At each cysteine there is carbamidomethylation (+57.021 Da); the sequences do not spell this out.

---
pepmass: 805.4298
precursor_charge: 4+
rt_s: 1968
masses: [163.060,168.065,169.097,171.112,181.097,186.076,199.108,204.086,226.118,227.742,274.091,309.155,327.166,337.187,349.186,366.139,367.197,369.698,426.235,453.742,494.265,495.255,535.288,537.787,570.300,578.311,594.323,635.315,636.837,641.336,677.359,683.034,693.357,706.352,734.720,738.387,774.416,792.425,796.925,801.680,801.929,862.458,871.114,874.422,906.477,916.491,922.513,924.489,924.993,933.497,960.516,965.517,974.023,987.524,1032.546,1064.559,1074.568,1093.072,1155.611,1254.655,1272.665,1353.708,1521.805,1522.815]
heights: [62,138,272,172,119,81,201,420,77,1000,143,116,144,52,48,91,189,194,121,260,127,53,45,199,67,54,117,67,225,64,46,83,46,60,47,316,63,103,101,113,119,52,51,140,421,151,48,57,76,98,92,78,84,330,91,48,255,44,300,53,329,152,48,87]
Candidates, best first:
1) APLPPSGPAQAPAPTPAPTQVPTPAPAPASGPGPR - 90%
Modifications: none; Molecular formula: C145H228N40O43; Monoisotopic mass: 3217.6884 Da; Precursor mass error: +0.5 ppm; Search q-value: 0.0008; Measured neutral mass: 3217.690 Da
Assignments: b(2) (169.097) | internal PT-CO (171.112) | internal PT-H2O (181.097) | internal PT (199.108) | internal GPA (226.118) | internal GPGP (309.155) | internal PTQ (327.166) | internal APAP (337.187) | internal PAPT (367.197) | y(8)++ (369.698) | internal PTQV (426.235) | y(10)++ (453.742) | internal PAPTQ (495.255) | internal PAPTPA (535.288) | y(12)++ (537.787) | y(6) (570.300) | internal PAPTQV (594.323) | y(14)++ (636.837) | y(7) (641.336) | y(8) (738.387) | y(10) (906.477) | b(10) (916.491) | y(20)-H2O++ (924.489) | y(20)-H2O++ iso1 (924.993) | y(20)++ (933.497) | b(11) (987.524) | y(22)++ (1032.546) | y(12) (1074.568) | b(13) (1155.611) | y(14)-H2O (1254.655) | y(14) (1272.665) | b(15) (1353.708) | b(17) (1521.805) | b(17) iso1 (1522.815)

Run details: Enzymatic digestion was performed using trypsin. Tandem mass spectra were obtained by HCD.